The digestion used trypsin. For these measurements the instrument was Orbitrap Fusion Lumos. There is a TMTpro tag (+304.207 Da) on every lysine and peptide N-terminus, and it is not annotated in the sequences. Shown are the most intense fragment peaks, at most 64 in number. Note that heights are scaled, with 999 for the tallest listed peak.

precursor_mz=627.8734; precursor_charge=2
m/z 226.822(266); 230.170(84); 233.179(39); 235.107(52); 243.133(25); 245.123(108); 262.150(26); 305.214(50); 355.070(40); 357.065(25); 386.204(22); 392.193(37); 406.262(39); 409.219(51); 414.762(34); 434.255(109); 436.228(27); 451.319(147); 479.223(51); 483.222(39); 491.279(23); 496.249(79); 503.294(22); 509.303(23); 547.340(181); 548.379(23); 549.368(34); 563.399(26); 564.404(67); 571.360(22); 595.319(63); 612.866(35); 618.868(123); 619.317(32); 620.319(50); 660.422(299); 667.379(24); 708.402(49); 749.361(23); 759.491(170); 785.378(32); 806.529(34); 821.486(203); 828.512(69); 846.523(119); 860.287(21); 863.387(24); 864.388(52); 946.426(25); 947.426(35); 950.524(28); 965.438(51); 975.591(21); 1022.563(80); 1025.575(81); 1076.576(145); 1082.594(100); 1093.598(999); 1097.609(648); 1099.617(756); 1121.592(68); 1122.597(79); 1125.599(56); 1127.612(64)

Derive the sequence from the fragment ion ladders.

In neutral form, the 2+ precursor at m/z 627.8734 has a mass of 1253.732 Da.

The y series is read from the C-terminus and starts from water plus a proton (19.018):
y2 262.150: +243.132 = maybe R + S; order not shown
y3 409.219: +147.069 = F
y4 496.249: +87.030 = S
y5 595.319: +99.070 = V
y6 708.402: +113.083 = L/I
y7 821.486: +113.084 = L/I
MH+ - last y ion: 433.25 = E with the terminal +304.21

b ladder, read from the N-terminal end, beginning with a proton (1.007):
b1 434.255: +433.248 = E with the terminal +304.21
b2 547.340: +113.085 = L/I
b3 660.422: +113.082 = L/I
b4 759.491: +99.069 = V
b5 846.523: +87.032 = S
Spacing between the final b ion and MH+ minus water: 390.21 = a gap, left open

These singly charged ions give only part of the sequence: ELLVSF<243.132>. L stands for leucine or isoleucine, which have the same mass.

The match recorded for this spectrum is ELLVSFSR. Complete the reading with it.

243.132 = SR (calculated 243.133)
The whole peptide comes to 1253.730 Da, against 1253.732 measured.

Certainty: 99%
Fragment ions: 262.150 (y2), 409.219 (y3), 496.249 (y4), 595.319 (y5), 708.402 (y6), 821.486 (y7), 434.255 (b1), 547.340 (b2), 660.422 (b3), 759.491 (b4), 846.523 (b5), 245.123 (y2-NH3), 392.193 (y3-NH3), 479.223 (y4-NH3), 828.512 (b5-H2O), 406.262 (a1), 618.868 (prec-H2O++), 305.214 (whole tag)
Likely interfering peptide: DAEEDTIEILK (3+, m/z 628.69): 451.319 (y1), 491.279 (b2), 564.404 (y2), 620.319 (b3), 749.361 (b4), 806.529 (y4), 864.388 (b5), 965.438 (b6)